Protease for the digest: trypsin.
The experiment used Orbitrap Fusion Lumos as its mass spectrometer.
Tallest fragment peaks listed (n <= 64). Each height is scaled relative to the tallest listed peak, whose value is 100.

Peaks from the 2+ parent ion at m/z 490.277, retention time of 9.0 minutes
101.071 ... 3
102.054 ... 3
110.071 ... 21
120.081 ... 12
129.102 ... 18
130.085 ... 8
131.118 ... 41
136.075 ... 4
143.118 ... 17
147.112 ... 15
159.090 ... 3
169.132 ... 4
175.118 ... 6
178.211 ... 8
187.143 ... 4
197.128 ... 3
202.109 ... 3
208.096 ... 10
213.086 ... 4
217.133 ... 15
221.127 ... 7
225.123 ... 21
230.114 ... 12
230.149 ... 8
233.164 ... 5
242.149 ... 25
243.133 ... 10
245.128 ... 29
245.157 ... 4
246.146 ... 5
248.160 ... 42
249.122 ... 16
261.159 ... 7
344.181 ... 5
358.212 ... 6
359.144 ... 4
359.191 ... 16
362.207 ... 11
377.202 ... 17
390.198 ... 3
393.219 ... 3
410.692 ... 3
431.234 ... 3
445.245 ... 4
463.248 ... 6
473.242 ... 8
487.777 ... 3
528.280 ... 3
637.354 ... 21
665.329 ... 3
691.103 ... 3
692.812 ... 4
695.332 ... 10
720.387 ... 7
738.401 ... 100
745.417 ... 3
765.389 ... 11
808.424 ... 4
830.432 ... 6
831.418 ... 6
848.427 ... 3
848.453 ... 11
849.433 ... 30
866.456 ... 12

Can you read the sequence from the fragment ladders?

The neutral mass of the precursor (m/z 490.277, 2+) is 978.539 Da.

y ladder, starting at 19.018 for water plus a proton, read from the C-terminus:
y1 147.112: +128.094 = K
y2 248.160: +101.048 = T
y3 377.202: +129.042 = E
y5 637.354: +260.152 = a gap (could be F + L/I, in either order)
y6 738.401: +101.047 = T
y7 866.456: +128.055 = Q
Subtracting the last y ion from MH+: 113.09 = L/I

That gives LQT{260.152}ETK; these steps do not settle the rest. L = Leu or Ile.

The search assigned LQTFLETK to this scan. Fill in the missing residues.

260.152: FL, 260.152 by calculation
Peptide mass: 978.539 Da (calculated).

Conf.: 99%
Ions assigned: imm Q at 101.071 | imm E at 102.054 | imm F at 120.081 | y1-18 at 129.102 | y1-17 at 130.085 | y1 at 147.112 | TF-28 internal at 221.127 | b2-17 at 225.123 | QT internal at 230.114 | y2-18 at 230.149 | FL-28 internal at 233.164 | b2 at 242.149 | LE internal at 243.133 | y2 at 248.160 | TF internal at 249.122 | FL internal at 261.159 | LET internal at 344.181 | y3-18 at 359.191 | TFL internal at 362.207 | y3 at 377.202 | b4-17 at 473.242 | y5 at 637.354 | y6-18 at 720.387 | y6 at 738.401 | y7-18 at 848.453 | y7-17 at 849.433 | y7 at 866.456